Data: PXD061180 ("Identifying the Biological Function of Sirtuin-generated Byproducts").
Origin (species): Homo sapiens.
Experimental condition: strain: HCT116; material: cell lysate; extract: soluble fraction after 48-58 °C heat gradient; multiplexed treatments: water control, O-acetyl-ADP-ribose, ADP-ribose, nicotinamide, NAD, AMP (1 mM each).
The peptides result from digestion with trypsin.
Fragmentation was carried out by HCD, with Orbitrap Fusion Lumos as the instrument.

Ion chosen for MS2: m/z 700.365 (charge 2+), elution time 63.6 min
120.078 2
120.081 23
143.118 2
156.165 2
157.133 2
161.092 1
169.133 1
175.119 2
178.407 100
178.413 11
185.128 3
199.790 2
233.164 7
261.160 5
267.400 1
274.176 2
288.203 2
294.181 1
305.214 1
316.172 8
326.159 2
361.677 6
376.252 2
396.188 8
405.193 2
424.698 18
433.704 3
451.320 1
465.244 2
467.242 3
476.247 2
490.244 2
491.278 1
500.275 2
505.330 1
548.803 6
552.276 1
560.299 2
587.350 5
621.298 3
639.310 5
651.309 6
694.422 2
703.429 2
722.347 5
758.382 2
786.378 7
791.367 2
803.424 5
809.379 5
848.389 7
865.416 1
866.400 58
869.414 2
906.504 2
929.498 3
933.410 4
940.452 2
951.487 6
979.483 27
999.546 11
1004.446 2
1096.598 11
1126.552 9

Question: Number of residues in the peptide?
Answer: Peptide length = 11 residues.

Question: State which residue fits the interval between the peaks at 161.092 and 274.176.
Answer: It works out to 113.084, which fits leucine or isoleucine (L/I) (residue mass 113.084).

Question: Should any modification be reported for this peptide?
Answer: Yes, list a TMTpro tag on the N-terminus and carbamidomethylation on C3.

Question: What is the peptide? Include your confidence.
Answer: [TMTpro]-ADC[Carbamidomethyl]ASGIFLAA
Match confidence: 0.99

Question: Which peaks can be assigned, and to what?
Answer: y2 161.092, y3 274.176, b1 376.252, b2 491.278, b3 651.309, b4 722.347, b5 809.379, b6 866.400, b7 979.483, b8 1126.552, b5-18 791.367, b6-18 848.389, a7 951.487, imm F 120.081, whole tag 305.214